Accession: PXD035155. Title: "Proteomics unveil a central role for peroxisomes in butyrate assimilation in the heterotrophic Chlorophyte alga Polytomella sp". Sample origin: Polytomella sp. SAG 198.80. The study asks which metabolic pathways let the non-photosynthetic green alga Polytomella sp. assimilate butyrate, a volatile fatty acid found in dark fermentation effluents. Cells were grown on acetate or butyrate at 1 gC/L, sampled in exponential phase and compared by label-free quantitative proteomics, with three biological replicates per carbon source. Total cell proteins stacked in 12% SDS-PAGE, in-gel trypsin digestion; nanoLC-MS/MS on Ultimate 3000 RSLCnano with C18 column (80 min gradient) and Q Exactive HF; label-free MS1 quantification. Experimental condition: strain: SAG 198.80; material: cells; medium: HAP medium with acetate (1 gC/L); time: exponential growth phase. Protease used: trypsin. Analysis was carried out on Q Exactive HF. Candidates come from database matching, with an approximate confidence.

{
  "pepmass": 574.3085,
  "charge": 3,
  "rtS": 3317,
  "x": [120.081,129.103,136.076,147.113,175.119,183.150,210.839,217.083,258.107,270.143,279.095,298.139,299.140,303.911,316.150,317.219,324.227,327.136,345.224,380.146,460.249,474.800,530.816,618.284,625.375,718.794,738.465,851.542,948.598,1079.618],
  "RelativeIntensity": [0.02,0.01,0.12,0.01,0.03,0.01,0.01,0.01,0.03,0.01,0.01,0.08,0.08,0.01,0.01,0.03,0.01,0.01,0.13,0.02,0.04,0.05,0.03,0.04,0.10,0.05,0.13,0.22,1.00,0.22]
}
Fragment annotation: {"175.119": "y1 +R", "625.375": "y5", "738.465": "y6 +L", "851.542": "y7 +L", "948.598": "y8 +P", "474.800": "y8(2+)", "1079.618": "y9 +M", "327.136": "b2 +YY", "299.140": "a2", "217.083": "int(DT)", "279.095": "int(YD)", "298.139": "int(DTV-18)", "316.150": "int(DTV)", "324.227": "int(PLL)", "380.146": "int(YDT)", "136.076": "immonium Y"}
Best match: YYDTVMPLLSHILR - 99%
Elemental formula: C80H125N19O21S; Theoretical neutral mass: 1719.9018 Da; Error: +1.1 ppm; Matched intensity: 83%; Backbone bonds with an ion: 7 of 13; Precursor neutral mass: 1719.904 Da